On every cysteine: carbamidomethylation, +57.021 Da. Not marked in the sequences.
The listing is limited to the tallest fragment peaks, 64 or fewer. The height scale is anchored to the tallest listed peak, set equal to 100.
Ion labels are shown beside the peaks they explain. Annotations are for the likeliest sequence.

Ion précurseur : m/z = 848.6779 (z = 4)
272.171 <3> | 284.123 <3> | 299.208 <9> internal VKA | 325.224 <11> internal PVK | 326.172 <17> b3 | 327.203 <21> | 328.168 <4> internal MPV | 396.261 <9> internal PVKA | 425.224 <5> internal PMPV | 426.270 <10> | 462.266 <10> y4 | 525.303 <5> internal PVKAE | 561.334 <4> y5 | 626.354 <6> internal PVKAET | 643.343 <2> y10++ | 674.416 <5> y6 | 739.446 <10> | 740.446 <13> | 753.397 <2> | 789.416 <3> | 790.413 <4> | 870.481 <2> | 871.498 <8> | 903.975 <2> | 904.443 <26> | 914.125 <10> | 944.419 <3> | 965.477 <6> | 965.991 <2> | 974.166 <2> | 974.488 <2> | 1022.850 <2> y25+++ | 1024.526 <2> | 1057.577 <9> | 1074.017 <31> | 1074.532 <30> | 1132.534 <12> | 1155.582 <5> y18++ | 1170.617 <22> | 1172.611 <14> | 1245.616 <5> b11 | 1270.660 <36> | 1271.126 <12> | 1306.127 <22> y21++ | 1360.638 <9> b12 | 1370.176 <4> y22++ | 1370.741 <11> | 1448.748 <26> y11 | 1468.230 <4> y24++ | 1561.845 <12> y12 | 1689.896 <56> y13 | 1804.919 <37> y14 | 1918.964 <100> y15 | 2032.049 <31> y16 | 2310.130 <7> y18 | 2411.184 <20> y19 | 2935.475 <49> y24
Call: DLPMPVKAETYDINDQLYYRYELVSLSR
Confidence: 99%
Mods: none
Elemental formula: C153H235N37O48S
Precursor error: +0.6 ppm
Matched intensity: 61%
Cleavages seen: 17 of 27
Species: Nitrososphaera viennensis
Measured neutral mass: 3390.682 Da

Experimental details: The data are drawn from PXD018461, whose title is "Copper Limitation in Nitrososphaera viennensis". Sample species: Nitrososphaera viennensis EN76. Sample conditions: strain: EN76; material: cells; treatment: copper limitation (TETA chelator); time: 13 days; extract: TRIzol protein extract. The digest was prepared with trypsin. The mass spectrometer used for acquisition was Q Exactive Plus. The software merged each recognised isotope cluster into one peak at charge 1.